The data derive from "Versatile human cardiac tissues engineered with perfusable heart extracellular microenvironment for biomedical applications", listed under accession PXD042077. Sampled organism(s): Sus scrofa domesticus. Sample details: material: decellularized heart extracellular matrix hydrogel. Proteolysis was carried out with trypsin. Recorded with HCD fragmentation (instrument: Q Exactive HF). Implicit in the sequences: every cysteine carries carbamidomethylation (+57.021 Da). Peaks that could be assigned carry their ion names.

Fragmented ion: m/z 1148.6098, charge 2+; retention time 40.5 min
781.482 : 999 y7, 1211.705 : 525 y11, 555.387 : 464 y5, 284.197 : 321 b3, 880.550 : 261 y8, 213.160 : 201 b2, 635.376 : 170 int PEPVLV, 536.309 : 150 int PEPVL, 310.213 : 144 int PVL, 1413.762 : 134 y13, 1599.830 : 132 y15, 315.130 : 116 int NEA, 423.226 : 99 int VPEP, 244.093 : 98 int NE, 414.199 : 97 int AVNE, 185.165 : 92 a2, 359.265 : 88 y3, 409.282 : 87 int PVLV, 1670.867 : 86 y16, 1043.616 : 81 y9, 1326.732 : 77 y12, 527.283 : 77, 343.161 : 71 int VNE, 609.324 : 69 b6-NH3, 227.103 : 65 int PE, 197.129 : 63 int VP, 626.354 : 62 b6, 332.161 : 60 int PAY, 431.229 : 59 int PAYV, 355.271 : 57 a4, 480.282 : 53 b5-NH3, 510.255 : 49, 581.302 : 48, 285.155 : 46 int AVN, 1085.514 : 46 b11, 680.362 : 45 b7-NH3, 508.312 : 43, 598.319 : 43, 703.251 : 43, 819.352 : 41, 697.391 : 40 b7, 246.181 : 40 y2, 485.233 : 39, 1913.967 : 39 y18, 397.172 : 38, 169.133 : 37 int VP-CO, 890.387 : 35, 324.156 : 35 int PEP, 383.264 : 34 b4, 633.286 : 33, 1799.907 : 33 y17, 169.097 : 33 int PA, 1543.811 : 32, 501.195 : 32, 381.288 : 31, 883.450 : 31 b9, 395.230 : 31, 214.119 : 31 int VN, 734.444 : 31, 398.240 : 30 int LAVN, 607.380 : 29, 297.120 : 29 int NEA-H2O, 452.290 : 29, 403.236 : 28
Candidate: VLAVNEAGESDPAYVPEPVLVK
Estimated probability: 99%
Share of listed intensity explained: 88%
Measured neutral mass: 2295.205 Da
Stretches of unproven order: V1-L2, G8-E9, P12-A13, P16-E17, P18-V19, V21-K22